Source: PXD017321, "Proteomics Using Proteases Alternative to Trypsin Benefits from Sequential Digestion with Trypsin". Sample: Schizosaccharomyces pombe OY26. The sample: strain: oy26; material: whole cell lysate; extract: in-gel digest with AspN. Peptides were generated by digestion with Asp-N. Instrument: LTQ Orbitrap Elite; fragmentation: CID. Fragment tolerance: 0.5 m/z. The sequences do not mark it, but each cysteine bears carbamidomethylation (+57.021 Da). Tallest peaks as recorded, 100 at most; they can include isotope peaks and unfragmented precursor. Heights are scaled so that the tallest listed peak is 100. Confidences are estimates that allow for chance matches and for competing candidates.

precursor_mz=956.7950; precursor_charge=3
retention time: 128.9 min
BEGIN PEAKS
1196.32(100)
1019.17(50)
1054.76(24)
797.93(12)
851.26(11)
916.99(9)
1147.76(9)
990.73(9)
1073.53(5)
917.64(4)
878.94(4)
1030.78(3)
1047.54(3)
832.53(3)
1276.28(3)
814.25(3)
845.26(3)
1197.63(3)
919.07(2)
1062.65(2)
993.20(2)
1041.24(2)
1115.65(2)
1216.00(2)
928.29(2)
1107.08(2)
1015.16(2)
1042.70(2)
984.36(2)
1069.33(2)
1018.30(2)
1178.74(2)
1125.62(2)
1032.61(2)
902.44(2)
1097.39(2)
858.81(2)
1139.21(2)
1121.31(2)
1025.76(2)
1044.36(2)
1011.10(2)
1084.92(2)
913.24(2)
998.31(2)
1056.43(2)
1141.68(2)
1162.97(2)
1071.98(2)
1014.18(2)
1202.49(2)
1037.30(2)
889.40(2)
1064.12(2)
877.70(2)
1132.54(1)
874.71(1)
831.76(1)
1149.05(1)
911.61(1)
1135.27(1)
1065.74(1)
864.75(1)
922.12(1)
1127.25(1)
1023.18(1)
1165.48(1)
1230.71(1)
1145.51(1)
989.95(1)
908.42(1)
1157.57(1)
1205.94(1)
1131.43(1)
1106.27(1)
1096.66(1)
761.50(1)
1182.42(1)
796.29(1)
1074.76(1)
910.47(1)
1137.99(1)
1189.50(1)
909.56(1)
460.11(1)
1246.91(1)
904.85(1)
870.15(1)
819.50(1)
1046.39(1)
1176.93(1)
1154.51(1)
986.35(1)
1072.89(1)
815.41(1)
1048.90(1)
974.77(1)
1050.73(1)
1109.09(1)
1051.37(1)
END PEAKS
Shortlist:
1. DTTCPWAGFPVDVALIECSERFGLK (highly likely)
Modifications: only the fixed ones; Elemental formula: C128H194N32O39S2; Calculated monoisotopic mass: 2867.3622 Da; Mass error: +0.3 ppm; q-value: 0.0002; Order not shown by the fragments: D1-T3, P10-K25
Ions assigned:
| m/z | ion |
|---|---|
| 797.93 | y21(3+) |
| 814.25 | b7-H2O |
| 815.41 | b7-H2O 13C |
| 832.53 | b7 |
| 851.26 | y22(3+) |
| 916.99 | y16(2+) |
| 990.73 | y17(2+) |
| 1019.17 | y18(2+) |
| 1054.76 | y19(2+) |
| 1147.76 | y20(2+) |
| 1196.32 | y21(2+) |
| 1276.28 | y22(2+) |